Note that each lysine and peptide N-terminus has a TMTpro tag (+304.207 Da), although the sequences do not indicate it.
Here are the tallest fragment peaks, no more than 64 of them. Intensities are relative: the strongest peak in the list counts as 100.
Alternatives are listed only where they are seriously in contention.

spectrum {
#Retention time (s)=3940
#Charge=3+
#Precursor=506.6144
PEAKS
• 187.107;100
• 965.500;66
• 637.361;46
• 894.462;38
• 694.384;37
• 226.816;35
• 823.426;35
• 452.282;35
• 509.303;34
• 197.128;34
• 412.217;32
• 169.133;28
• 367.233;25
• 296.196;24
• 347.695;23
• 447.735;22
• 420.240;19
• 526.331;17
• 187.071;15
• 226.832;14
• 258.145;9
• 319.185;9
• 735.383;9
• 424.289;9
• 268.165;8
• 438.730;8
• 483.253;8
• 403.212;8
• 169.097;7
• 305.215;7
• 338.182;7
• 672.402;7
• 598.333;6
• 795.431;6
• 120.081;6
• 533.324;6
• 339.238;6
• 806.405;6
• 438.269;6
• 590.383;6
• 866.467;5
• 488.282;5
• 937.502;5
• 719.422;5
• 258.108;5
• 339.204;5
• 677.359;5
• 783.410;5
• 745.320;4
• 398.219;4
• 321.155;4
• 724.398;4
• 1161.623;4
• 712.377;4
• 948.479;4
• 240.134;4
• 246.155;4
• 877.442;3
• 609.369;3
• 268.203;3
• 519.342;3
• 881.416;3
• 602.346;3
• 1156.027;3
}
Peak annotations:
120.081	immonium F
169.097	y2-H2O
169.133	PV-CO internal
187.071	GE internal
187.107	y2
197.128	PV internal
240.134	y3-H2O
258.108	GEA internal
258.145	y3
268.165	APV internal
296.196	PVV internal
305.215	whole tag
339.204	y4-H2O
367.233	APVV internal
424.289	a1
452.282	b1
509.303	b2
609.369	a3
637.361	b3
677.359	b4-NH3
694.384	b4
795.431	a5
806.405	b5-NH3
823.426	b5
866.467	a6
877.442	b6-NH3
894.462	b6
937.502	a7
948.479	b7-NH3
965.500	b7
1161.623	b9
Proposed peptide: FGQGEAAPVVAPA 99%
Modifications: only the fixed ones | Chemical formula: C63[13C]7H109N15[15N]2O20 | Theoretical neutral mass: 1516.8210 Da | Precursor mass error: +0.2 ppm | Intensity explained: 67% | Order not shown by the fragments: P8-V9, P12-A13

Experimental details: Proteolytic enzyme: trypsin. Instrument of acquisition: Orbitrap Fusion Lumos.